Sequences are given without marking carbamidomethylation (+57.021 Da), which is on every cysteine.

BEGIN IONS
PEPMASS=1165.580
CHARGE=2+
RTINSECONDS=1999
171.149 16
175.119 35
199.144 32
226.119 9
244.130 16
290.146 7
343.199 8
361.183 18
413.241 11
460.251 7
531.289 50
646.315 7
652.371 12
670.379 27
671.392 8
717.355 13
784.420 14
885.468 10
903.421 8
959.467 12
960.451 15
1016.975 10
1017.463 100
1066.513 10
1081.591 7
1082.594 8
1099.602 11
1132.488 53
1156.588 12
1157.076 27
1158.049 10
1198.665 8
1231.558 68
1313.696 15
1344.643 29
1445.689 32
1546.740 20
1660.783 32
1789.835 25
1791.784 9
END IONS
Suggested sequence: VVVDKENTTIVDGGGEADAVADR
P(correct): 99%
Chemical formula: C96H160N28O39
Explained intensity: 92%
Bonds covered: 19 of 22
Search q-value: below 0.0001
Source protein: Chaperonin GroEL 1 (groEL1, Q0RRL9)
Protein positions: 321-343
Species: Frankia alni
Measured neutral mass: 2329.145 Da
Order not fixed by the main ion series: G15-E16
Assignments: 175.119 y1, 290.146 y2, 361.183 y3, 460.251 y4, 531.289 y5, 646.315 y6, 717.355 y7, 903.421 y9, 1017.463 y11, 1132.488 y12, 1231.558 y13, 1344.643 y14, 1445.689 y15, 1546.740 y16, 1660.783 y17, 1789.835 y18, 959.467 y19++, 1016.975 y20++, 1066.513 y21++, 199.144 b2, 413.241 b4, 670.379 b6, 784.420 b7, 885.468 b8, 1099.602 b10, 1198.665 b11, 1313.696 b12, 652.371 b6-H2O, 1081.591 b10-H2O, 171.149 a2, 1157.076 p-NH3++, 244.130 internal DK, 343.199 internal VDK, 1082.594 b10-H2O 13C

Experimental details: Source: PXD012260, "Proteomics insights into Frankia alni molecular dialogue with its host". The sample analysed here came from Frankia alni ACN14a. Conditions of this sample: strain: ACN14a. Digested with trypsin. What were the spectra measured on? Q Exactive.